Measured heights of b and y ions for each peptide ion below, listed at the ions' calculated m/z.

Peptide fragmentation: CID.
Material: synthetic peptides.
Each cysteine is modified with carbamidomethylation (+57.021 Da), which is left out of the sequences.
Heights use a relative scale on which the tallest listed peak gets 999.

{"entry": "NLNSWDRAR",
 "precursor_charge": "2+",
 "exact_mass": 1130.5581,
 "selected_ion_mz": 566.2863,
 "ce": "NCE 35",
 "mz": [1017.522, 957.454, 904.438, 886.417, 790.395, 730.315, 703.363, 615.289, 517.284, 509.265, 452.723, 443.712, 429.209, 402.257, 395.701, 352.185, 342.177, 259.146, 246.156, 228.134, 175.119],
 "I": [1, 167, 47, 107, 41, 265, 18, 31, 31, 118, 199, 7, 75, 999, 87, 18, 147, 3, 216, 169, 78],
 "ion": ["y8", "b8", "y7", "b7", "y6", "b6", "y5", "b5", "y4", "y8++", "y7++", "b7++", "b4", "y3", "y6++", "y5++", "b3", "y4++", "y2", "b2", "y1"]}

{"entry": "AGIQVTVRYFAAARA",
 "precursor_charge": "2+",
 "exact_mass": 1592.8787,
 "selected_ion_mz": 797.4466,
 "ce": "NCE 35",
 "mz": [1352.743, 1348.737, 1277.700, 1224.685, 1206.663, 1135.626, 1125.616, 1024.569, 988.557, 925.500, 825.494, 769.399, 761.928, 752.923, 733.417, 676.875, 669.393, 639.354, 612.846, 606.336, 603.835, 570.325, 568.317, 563.312, 512.788, 469.277, 463.254, 459.267, 413.251, 388.230, 385.203, 370.208, 317.193, 246.156, 242.150],
 "I": [1, 35, 36, 4, 40, 36, 7, 11, 20, 6, 31, 108, 999, 214, 35, 30, 18, 17, 11, 38, 19, 11, 9, 10, 7, 12, 4, 16, 4, 14, 3, 15, 6, 2, 11],
 "ion": ["y12", "b13", "b12", "y11", "b11", "b10", "y10", "y9", "b9", "y8", "b8", "y7", "y14++", "b14++", "y13++", "y12++", "b7", "b12++", "y11++", "y6", "b11++", "b6", "b10++", "y10++", "y9++", "b5", "y8++", "y5", "b8++", "y4", "y7++", "b4", "y3", "y2", "b3"]}

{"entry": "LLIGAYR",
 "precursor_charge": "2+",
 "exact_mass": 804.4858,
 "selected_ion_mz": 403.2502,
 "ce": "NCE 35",
 "mz": [692.409, 631.381, 579.325, 468.318, 466.241, 409.219, 397.281, 346.708, 340.259, 338.182, 290.166, 227.175, 175.119],
 "I": [20, 4, 999, 13, 332, 27, 2, 10, 125, 17, 89, 456, 4],
 "ion": ["y6", "b6", "y5", "b5", "y4", "y3", "b4", "y6++", "b3", "y2", "y5++", "b2", "y1"]}

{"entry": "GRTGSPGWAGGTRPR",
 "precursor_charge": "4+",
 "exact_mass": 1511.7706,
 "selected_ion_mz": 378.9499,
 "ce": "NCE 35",
 "mz": [799.385, 728.382, 714.401, 643.363, 621.310, 613.305, 586.342, 571.297, 556.284, 543.260, 529.320, 527.781, 492.736, 485.924, 479.254, 464.225, 459.231, 450.744, 446.894, 435.714, 433.890, 428.273, 414.543, 400.207, 400.196, 357.704, 352.190, 322.185, 319.839, 315.178, 307.156, 300.831, 293.675, 278.646, 272.172, 265.164, 238.805, 230.119, 215.126, 214.640, 214.130, 196.119, 177.112, 175.119, 158.092, 143.429],
 "I": [3, 1, 1, 4, 1, 42, 1, 3, 2, 2, 9, 77, 2, 9, 346, 9, 282, 333, 7, 101, 11, 12, 4, 179, 179, 452, 999, 148, 5, 9, 155, 150, 15, 107, 5, 8, 6, 47, 5, 3, 3, 2, 9, 6, 1, 3],
 "ion": ["b8", "y14++", "y7", "y6", "b13++", "b7", "y5", "y11++", "b6", "b12++", "y4", "y10++", "b11++", "y14+++", "y9++", "b10++", "b5", "y8++", "b14+++", "b9++", "y13+++", "y3", "b13+++", "y12+++", "b8++", "y7++", "y10+++", "y6++", "y9+++", "b3", "b7++", "y8+++", "y5++", "b6++", "y2", "y4++", "y7+++", "b5++", "y6+++", "y3++", "b2", "y5+++", "y4+++", "y1", "b3++", "y3+++"]}

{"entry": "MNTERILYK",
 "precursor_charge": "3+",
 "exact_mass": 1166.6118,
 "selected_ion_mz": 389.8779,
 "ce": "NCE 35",
 "mz": [858.450, 745.366, 692.445, 632.282, 536.344, 518.793, 511.260, 461.771, 429.729, 423.260, 411.248, 373.187, 347.138, 346.726, 316.645, 310.176, 268.676, 246.091, 212.134, 147.113],
 "I": [5, 3, 3, 7, 26, 999, 244, 408, 6, 22, 59, 29, 39, 39, 8, 44, 4, 62, 2, 26],
 "ion": ["b7", "b6", "y5", "b5", "y4", "y8++", "b8++", "y7++", "b7++", "y3", "y6++", "b6++", "b3", "y5++", "b5++", "y2", "y4++", "b2", "y3++", "y1"]}

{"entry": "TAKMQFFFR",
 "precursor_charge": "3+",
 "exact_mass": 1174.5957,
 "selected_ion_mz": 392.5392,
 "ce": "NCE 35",
 "mz": [875.423, 854.423, 744.383, 707.354, 616.324, 560.286, 537.781, 502.263, 501.249, 469.256, 438.215, 432.228, 427.715, 372.695, 354.181, 322.187, 308.666, 301.187, 280.647, 235.132, 216.617, 175.119, 173.092, 161.597, 151.097],
 "I": [31, 3, 17, 101, 266, 190, 646, 999, 7, 753, 19, 28, 63, 48, 212, 508, 117, 17, 64, 150, 9, 31, 155, 6, 1],
 "ion": ["y6", "b7", "y5", "b6", "y4", "b5", "y8++", "y7++", "b8++", "y3", "y6++", "b4", "b7++", "y5++", "b6++", "y2", "y4++", "b3", "b5++", "y3++", "b4++", "y1", "b2", "y2++", "b3++"]}

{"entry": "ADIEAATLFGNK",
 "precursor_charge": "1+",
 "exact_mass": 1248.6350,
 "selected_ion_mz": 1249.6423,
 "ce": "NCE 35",
 "mz": [1178.605, 1103.537, 1063.578, 989.494, 950.494, 932.472, 821.452, 785.404, 750.414, 679.377, 672.320, 578.330, 571.272, 500.235, 465.246, 429.198],
 "I": [25, 68, 999, 50, 99, 151, 362, 140, 166, 285, 136, 199, 62, 45, 248, 21],
 "ion": ["y11", "b11", "y10", "b10", "y9", "b9", "y8", "b8", "y7", "y6", "b7", "y5", "b6", "b5", "y4", "b4"]}

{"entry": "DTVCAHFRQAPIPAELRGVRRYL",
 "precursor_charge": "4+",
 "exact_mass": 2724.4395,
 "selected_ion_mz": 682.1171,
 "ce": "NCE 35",
 "mz": [1693.812, 1396.679, 1297.680, 1255.190, 1232.722, 1205.656, 1186.542, 1161.685, 1125.640, 1115.505, 1032.642, 1021.592, 1010.513, 987.447, 903.951, 870.811, 870.007, 865.456, 847.409, 837.129, 831.345, 811.101, 805.978, 770.460, 763.457, 759.067, 750.763, 747.370, 727.083, 721.933, 707.034, 706.436, 698.843, 684.277, 681.397, 665.391, 655.004, 642.301, 632.374, 616.865, 607.367, 593.775, 581.346, 580.341, 565.275, 558.256, 547.218, 537.654, 522.261, 516.825, 513.975, 498.582, 494.227, 481.625, 476.181, 466.231, 460.283, 451.266, 443.930, 428.536, 416.176, 396.186, 387.900, 382.232, 372.507, 344.886, 329.820, 316.150, 307.191, 304.187, 295.165, 255.157, 236.150, 226.137, 217.082, 203.127],
 "I": [1, 12, 1, 1, 2, 1, 20, 2, 2, 5, 8, 9, 24, 10, 17, 101, 71, 70, 171, 740, 169, 25, 176, 999, 43, 42, 210, 25, 372, 78, 26, 29, 88, 9, 2, 394, 77, 88, 306, 114, 90, 485, 47, 79, 24, 193, 24, 37, 9, 388, 116, 40, 80, 9, 27, 11, 17, 34, 33, 8, 8, 13, 17, 12, 9, 16, 5, 18, 4, 14, 6, 10, 3, 8, 32, 2],
 "ion": ["b15", "b12", "b22++", "y21++", "y10", "y20++", "b10", "y9", "y19++", "b9", "y8", "y17++", "b18++", "b8", "b16++", "y22+++", "y15++", "b22+++", "b15++", "y21+++", "b7", "b21+++", "y14++", "y13++", "y6", "b20+++", "y19+++", "b13++", "y18+++", "y12++", "b19+++", "y5", "b12++", "b6", "y17+++", "y11++", "b17+++", "b11++", "y16+++", "y10++", "y4", "b10++", "y9++", "y15+++", "b15+++", "b9++", "b5", "y14+++", "b14+++", "y8++", "y13+++", "b13+++", "b8++", "y12+++", "b4", "b12+++", "y7++", "y3", "y11+++", "b11+++", "b7++", "b10+++", "y9+++", "y6++", "b9+++", "y8+++", "b8+++", "b3", "y7+++", "y4++", "y2", "y6+++", "y5+++", "y3++", "b2", "y4+++"]}

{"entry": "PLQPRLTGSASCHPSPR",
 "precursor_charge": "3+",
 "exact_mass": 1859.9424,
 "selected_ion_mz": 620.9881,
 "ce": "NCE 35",
 "mz": [1405.700, 1269.600, 1268.642, 1156.516, 1108.611, 1055.469, 1021.579, 998.447, 950.542, 911.415, 882.452, 863.510, 843.923, 840.378, 825.910, 806.488, 795.396, 761.881, 753.346, 713.354, 703.354, 635.304, 634.824, 593.315, 592.357, 578.762, 554.809, 528.238, 511.293, 499.727, 456.257, 456.211, 436.255, 432.259, 420.693, 377.177, 359.204, 353.224, 339.203, 297.161, 296.682, 272.172, 228.632, 211.144, 180.106, 175.119],
 "I": [6, 41, 79, 5, 53, 25, 59, 14, 28, 24, 257, 24, 34, 129, 758, 43, 55, 777, 226, 11, 310, 38, 46, 350, 42, 60, 77, 40, 68, 58, 999, 999, 17, 13, 58, 32, 54, 11, 120, 75, 10, 38, 21, 55, 1, 5],
 "ion": ["b13", "y12", "b12", "y11", "b11", "y10", "b10", "y9", "b9", "y8", "y16++", "b8", "b16++", "y7", "y15++", "b7", "b15++", "y14++", "y6", "y13++", "b13++", "y12++", "b12++", "y5", "b5", "y11++", "b11++", "y10++", "b10++", "y9++", "y4", "y8++", "b4", "b8++", "y7++", "y6++", "y3", "b6++", "b3", "y5++", "b5++", "y2", "y4++", "b2", "y3++", "y1"]}